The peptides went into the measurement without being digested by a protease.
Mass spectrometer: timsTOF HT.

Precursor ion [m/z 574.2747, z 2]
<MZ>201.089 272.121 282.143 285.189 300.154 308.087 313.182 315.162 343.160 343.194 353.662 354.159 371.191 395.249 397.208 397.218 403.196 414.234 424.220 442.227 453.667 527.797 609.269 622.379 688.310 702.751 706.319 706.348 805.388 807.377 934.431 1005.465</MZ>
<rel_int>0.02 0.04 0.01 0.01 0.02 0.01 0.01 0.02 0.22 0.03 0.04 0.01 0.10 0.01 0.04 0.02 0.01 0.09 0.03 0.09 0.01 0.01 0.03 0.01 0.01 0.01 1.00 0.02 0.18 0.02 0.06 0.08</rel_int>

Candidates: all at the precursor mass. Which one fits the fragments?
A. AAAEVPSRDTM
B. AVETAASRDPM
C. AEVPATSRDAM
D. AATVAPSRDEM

It is A, AAAEVPSRDTM.

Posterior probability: 99%
Peak labels:
* 609.269 = y5
* 706.319 = y6
* 353.662 = y6²⁺
* 805.388 = y7
* 403.196 = y7²⁺
* 934.431 = y8
* 1005.465 = y9
* 343.160 = b4
* 442.227 = b5
* 688.310 = y6-H2O
* 424.220 = b5-H2O
* 414.234 = a5
* 272.121 = int AAE
* 282.143 = int AEV-H2O
* 300.154 = int AEV
* 371.191 = int AAEV
* 397.208 = int AEVP